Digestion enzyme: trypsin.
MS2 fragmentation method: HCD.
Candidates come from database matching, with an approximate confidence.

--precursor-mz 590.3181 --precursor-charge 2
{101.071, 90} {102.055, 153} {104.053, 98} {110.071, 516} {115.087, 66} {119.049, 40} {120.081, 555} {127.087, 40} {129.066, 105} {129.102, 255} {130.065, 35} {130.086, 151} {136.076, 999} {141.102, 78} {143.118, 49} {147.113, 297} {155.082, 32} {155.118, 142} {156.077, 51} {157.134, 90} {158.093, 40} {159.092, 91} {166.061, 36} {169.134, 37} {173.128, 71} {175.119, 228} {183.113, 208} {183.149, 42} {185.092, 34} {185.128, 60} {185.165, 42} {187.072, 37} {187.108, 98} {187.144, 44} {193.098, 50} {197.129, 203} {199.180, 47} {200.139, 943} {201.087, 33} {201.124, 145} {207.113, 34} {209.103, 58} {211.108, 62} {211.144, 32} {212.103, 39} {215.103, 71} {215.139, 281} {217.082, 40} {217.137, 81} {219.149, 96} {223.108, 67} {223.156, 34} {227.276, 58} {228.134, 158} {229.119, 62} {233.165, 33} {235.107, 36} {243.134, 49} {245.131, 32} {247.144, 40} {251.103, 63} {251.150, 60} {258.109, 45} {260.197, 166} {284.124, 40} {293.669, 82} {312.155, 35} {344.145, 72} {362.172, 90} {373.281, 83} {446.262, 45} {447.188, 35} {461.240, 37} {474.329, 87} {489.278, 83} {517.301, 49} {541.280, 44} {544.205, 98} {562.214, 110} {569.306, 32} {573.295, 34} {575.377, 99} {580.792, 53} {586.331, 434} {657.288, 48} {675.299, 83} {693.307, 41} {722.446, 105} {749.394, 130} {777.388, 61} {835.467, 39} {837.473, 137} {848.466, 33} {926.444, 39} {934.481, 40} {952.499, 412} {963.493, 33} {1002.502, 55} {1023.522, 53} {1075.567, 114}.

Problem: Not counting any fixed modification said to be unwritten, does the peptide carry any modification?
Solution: Negative.

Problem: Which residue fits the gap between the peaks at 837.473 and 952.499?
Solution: With a residue mass of 115.027, aspartate (D) matches the gap of 115.026.

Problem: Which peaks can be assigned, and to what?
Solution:
m/z 120.081: imm(F)
m/z 129.102: y1-H2O+
m/z 130.086: y1-NH3+
m/z 147.113: y1+
m/z 200.139: a2+
m/z 211.108: b2-NH3+
m/z 228.134: b2+
m/z 260.197: y2+
m/z 344.145: internal LDD
m/z 373.281: y3+
m/z 474.329: y4+
m/z 575.377: y5+
m/z 722.446: y6+
m/z 837.473: y7+
m/z 934.481: y8-H2O+
m/z 952.499: y8+

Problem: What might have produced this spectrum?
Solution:
1. NLDDFTTLLK	confident

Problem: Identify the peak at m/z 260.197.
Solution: The signal at m/z 260.197 is annotated y2+: the last 2 residues (LK), charge 1+.

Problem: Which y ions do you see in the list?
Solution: y1, y2, y3, y4, y5, y6, y7 and y8.

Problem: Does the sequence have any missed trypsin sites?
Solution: Missed cleavages: none.

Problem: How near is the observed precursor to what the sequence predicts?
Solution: The computed m/z is 590.3164; the error is therefore +2.8 ppm.